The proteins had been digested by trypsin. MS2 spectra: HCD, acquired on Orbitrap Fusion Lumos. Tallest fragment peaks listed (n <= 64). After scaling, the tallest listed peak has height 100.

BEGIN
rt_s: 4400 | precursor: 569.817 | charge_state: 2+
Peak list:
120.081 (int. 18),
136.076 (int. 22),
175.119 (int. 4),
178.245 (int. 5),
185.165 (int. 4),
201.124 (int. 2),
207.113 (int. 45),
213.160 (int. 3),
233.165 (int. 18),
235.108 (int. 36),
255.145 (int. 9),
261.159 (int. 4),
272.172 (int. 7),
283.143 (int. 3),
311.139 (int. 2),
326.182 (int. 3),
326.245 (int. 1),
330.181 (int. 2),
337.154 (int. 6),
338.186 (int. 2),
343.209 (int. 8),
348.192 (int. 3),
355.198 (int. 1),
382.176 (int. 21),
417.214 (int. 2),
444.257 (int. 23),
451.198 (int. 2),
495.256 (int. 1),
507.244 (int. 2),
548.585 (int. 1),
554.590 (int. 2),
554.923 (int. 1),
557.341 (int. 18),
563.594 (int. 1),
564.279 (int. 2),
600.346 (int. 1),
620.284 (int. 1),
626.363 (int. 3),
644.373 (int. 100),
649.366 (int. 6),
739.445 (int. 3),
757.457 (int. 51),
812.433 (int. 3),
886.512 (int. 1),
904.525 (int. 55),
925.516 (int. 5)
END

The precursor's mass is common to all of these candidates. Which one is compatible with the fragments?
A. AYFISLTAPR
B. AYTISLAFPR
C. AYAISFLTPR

Answer A: AYFISLTAPR. The counts of b and y ions that match are 11 for A, 5 for B and 4 for C.

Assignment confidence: 99%
Interpreted peaks: 120.081 [immonium F], 136.076 [immonium Y], 175.119 [y1], 201.124 [IS internal], 207.113 [a2], 233.165 [FI-CO internal], 235.108 [b2], 255.145 [y2-NH3], 261.159 [FI internal], 272.172 [y2], 283.143 [YF-CO internal], 311.139 [YF internal], 326.182 [y3-NH3], 330.181 [FIS-H2O internal], 343.209 [y3], 348.192 [FIS internal], 382.176 [b3], 444.257 [y4], 495.256 [b4], 557.341 [y5], 564.279 [b5-H2O], 626.363 [y6-H2O], 644.373 [y6], 739.445 [y7-H2O], 757.457 [y7], 886.512 [y8-H2O], 904.525 [y8]
Likely co-fragmented peptide: VILYPLTYR [z=2] - 213.160 [b2], 326.245 [b3], 649.366 [y5], 812.433 [y6], 925.516 [y7]